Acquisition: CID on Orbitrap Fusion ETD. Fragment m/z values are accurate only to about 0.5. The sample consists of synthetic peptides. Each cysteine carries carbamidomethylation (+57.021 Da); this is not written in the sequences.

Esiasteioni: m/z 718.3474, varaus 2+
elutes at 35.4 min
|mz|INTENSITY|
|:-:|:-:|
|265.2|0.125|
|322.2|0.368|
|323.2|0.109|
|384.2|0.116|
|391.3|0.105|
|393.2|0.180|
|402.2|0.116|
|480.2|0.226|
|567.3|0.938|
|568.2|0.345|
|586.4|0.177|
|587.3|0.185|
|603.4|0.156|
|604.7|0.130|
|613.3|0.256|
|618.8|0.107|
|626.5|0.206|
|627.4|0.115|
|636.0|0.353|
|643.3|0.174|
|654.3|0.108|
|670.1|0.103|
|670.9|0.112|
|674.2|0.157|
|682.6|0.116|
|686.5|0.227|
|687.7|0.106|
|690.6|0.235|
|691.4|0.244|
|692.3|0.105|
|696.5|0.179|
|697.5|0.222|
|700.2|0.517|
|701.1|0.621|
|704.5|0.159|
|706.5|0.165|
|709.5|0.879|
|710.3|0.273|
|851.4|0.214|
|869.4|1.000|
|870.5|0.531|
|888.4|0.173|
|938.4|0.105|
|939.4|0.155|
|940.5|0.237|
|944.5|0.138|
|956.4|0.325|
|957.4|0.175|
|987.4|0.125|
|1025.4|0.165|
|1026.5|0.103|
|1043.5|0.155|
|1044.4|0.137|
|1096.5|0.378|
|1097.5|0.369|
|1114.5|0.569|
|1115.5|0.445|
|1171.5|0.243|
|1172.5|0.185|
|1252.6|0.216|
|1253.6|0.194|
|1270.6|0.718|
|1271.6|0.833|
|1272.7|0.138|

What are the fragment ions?
265.2 -> y(2) +VM[Oxidation]; 322.2 -> y(3) +G; 393.2 -> y(4) +A; 480.2 -> y(5) +S; 567.3 -> y(6) +S; 888.4 -> y(9) +HAI; 987.4 -> y(10) +V; 603.4 -> y(12)^2+ +AF; 869.4 -> b(8); 956.4 -> b(9) +S; 1043.5 -> b(10) +S; 1114.5 -> b(11) +A; 1171.5 -> b(12) +G; 586.4 -> b(12)^2+; 1270.6 -> b(13) +V; 636.0 -> b(13)^2+; 851.4 -> b(8)-18; 938.4 -> b(9)-18; 1025.4 -> b(10)-18; 1096.5 -> b(11)-18; 1252.6 -> b(13)-18; 709.5 -> precursor-18^2+; 568.2 -> y(6) M+1; 870.5 -> b(8) M+1; 957.4 -> b(9) M+1; 1026.5 -> b(10)-18 M+1; 1115.5 -> b(11) M+1; 1172.5 -> b(12) M+1; 1253.6 -> b(13)-18 M+1

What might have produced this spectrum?
1. ETAFVHAISSAGVM[Oxidation]	0.99

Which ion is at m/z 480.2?
The identity of the m/z 480.2 peak is y(5): the last 5 residues (SAGVM), charge 1+.